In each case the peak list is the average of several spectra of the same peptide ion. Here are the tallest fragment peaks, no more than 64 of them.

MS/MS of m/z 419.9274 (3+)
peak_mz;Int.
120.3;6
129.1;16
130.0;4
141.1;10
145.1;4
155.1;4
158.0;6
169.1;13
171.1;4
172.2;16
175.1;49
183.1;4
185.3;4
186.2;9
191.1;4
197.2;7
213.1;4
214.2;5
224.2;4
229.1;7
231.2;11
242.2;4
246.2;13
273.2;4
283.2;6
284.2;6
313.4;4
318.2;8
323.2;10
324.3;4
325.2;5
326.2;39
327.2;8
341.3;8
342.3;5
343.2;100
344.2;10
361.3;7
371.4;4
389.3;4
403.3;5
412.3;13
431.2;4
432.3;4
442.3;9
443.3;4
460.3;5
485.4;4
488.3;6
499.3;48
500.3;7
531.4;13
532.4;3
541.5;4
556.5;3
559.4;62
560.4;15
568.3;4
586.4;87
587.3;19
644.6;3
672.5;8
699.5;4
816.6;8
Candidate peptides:
* KLVAFISGVPAR: 99%
PTMs: none
Formula: C59H100N16O14
Monoisotopic mass: 1256.7605 Da
Peak annotations: 343.2 -> y3, 586.4 -> y6, 559.4 -> b5, 175.1 -> y1, 499.3 -> y5, 326.2 -> y3-NH3, 587.3 -> y6 isotope, 172.2 -> y3++, 560.4 -> b5 isotope, 531.4 -> a5, 412.3 -> b4, 246.2 -> y2, 323.2 -> b3-H2O, 442.3 -> y4, 816.6 -> b8, 341.3 -> b3, 672.5 -> b6, 500.3 -> y5 isotope, 229.1 -> y2-NH3, 325.2 -> y3-H2O, 214.2 -> a2, 224.2 -> b2-H2O, 699.5 -> y7, 242.2 -> b2, 443.3 -> y4 isotope

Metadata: The sample analysed here came from Zea mays. Ions fragmented via HCD. Fragment m/z values are accurate only to about 0.5.